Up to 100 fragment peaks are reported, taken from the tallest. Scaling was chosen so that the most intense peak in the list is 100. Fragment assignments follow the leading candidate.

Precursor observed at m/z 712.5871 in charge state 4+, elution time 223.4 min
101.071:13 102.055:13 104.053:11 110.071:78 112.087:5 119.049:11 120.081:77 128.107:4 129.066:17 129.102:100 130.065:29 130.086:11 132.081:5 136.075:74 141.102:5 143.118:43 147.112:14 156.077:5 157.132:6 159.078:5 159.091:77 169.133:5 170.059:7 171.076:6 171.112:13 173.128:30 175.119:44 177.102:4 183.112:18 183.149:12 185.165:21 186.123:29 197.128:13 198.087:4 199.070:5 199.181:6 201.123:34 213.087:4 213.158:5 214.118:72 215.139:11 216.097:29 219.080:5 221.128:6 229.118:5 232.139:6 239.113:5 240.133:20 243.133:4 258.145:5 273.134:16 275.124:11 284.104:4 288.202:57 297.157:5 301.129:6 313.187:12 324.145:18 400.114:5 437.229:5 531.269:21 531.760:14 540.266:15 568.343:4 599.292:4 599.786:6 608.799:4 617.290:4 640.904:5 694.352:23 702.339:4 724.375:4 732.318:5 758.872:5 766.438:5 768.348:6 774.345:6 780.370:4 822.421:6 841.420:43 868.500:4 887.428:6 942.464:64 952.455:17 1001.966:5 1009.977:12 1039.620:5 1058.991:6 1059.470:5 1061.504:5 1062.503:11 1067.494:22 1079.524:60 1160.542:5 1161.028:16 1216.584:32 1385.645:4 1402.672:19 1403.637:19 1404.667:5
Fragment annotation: 175.119 y1 +R, 288.202 y2 +L, 694.352 y5 +YNE, 841.420 y6 +F, 942.464 y7 +T, 1079.524 y8 +H, 540.266 y8^2+, 1216.584 y9 +H, 608.799 y9^2+, 1402.672 y10 +W, 822.421 y12^2+ +KI, 952.455 y14^2+ +ME, 1009.977 y15^2+ +D, 1067.494 y16^2+ +D, 1160.542 y17^2+ +W, 214.118 b2 +(carb)-GI, 313.187 b3 +V, 1061.504 y8-H2O, 1062.503 y8-NH3, 531.760 y8-NH3^2+, 599.786 y9-H2O^2+, 1385.645 y10-NH3, 1058.991 y16-NH3^2+, 186.123 a2, 173.128 int VT-CO, 183.112 int VT-H2O, 185.165 int IV-CO, 198.087 int TN-H2O, 201.123 int VT, 213.158 int IV, 215.139 int EL-CO, 216.097 int TN, 239.113 int HT, 240.133 int EK-H2O, 243.133 int EL, 258.145 int EK, 273.134 int NW-CO, 275.124 int HH, 301.129 int NW, 324.145 int WH, 437.229 int IWH, 102.055 immonium E, 104.053 immonium M, 110.071 immonium H, 112.087 immonium R-NH3, 120.081 immonium F, 136.075 immonium Y, 159.091 immonium W
Peptide: (carb)-GIVTNWDDMEKIWHHTFYNELR - secure
Calculated monoisotopic mass: 2846.3235 Da | Explained intensity: 69% | Measured neutral mass: 2846.319 Da | Residues the ladder does not order: G1-I2, T4-N5, M9-E10, K11-I12, Y18-E20

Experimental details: The sample was taken from Homo sapiens. Sample conditions: material: primary fibroblasts; treatment: untreated control; extract: nuclear protein fraction; method: LC-MS/MS Q Exactive, data-dependent, label-free. Fragmentation: HCD.